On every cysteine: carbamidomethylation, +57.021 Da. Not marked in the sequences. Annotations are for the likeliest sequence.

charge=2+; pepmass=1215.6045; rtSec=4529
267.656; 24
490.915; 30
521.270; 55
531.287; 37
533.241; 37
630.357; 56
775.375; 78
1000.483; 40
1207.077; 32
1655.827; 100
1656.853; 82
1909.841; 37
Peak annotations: y5 = 531.29 | y6 +V = 630.36 | y16 = 1655.83 | b6 = 775.38 | b8 +PQ = 1000.48 | precursor-NH3++ = 1207.08
Proposed sequence: FTFHLEPQAQATQVSDVPATSR (confidence 60%) or something else (confidence 40%)
Observed mass: 2429.194 Da

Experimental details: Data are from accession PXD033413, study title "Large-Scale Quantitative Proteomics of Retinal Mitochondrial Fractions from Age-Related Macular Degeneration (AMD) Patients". Sample origin: Homo sapiens. Conditions of this sample: material: retinal pigment epithelium, organelle-enriched fraction; clinical group: early AMD (Minnesota Grading System stage 2). The proteins were cleaved with trypsin. Instrument for these spectra: Orbitrap Fusion Lumos.